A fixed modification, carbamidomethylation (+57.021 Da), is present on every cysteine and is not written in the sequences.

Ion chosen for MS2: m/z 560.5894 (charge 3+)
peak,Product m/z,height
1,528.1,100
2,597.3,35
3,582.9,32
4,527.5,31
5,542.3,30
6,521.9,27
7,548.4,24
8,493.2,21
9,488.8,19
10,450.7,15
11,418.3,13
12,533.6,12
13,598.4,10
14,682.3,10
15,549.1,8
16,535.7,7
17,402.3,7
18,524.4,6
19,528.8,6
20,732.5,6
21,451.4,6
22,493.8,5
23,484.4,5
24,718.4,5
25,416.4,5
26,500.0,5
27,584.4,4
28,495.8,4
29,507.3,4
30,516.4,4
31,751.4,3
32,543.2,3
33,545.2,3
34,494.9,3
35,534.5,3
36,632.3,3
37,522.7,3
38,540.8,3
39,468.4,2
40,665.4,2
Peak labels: 418.3 is y4; 450.7 is b8-H3PO4 2+; 468.4 is b4; 493.2 is y9-H3PO4 2+; 528.1 is precursor-H3PO4 3+; 542.3 is y9 2+; 548.4 is b9 2+; 582.9 is b10-H3PO4 2+; 597.3 is b5; 598.4 is b5 isotope; 682.3 is y6; 718.4 is b13-H3PO4 2+; 751.4 is y7-H3PO4
Assignment: VRLVEPHS[Phospho]PS[Phospho]PSSK - 0.95
Modified residues: phosphorylation on S8 and phosphorylation on S10; Backbone bonds with an ion: 5 of 13; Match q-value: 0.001; Order not shown by the fragments: V1-V4, P6-S8, P11-K14

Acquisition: Derived from Mus musculus. Sample details: run type: fraction series; material: testis; extract: phosphopeptides, SCX-IMAC enrichment; fraction: 12. enzyme=trypsin. The spectra come from LTQ Orbitrap, and fragmentation was by CID. Fragment tolerance: 0.5 m/z.